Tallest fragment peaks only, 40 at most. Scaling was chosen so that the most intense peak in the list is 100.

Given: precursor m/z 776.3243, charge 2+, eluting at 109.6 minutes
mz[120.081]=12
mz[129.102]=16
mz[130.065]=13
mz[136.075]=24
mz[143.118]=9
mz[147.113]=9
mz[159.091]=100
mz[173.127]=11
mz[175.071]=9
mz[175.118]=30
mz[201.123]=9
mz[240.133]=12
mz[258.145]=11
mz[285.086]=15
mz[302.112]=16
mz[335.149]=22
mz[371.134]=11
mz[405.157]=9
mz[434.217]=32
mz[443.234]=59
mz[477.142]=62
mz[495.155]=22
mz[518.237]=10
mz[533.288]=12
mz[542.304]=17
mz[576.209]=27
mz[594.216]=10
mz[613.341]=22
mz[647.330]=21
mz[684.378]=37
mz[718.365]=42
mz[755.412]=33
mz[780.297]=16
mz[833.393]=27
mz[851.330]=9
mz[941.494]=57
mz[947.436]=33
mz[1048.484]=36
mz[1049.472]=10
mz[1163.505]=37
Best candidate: DSWDTNDANVVC[Carbamidomethyl]R (confidence 99%)
Mods: carbamidomethylation on C12
Calculated monoisotopic mass: 1550.6420 Da
Backbone bonds with an ion: 10 of 12
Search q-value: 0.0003
Protein: Scavenger receptor cysteine-rich domain-containing protein DMBT1 (DMBT1, Q9UGM3)
Organism: Homo sapiens
Neutral mass: 1550.634 Da
Cleavage: one end was not made by the enzyme
Peak labels:
mz,ion
159.09,W immonium
175.07,a2
175.12,y1
302.11,internal-WD
335.15,y2
371.13,b3-H2O
434.22,y3
533.29,y4
647.33,y5
718.37,y6
833.39,y7
947.44,y8
1048.48,y9
1163.51,y10

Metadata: Species listed for the study: Mycobacterium tuberculosis and Homo sapiens. Sample details: extract: FASP tryptic digest. The sample was digested using trypsin. Data were collected with HCD fragmentation on Q Exactive.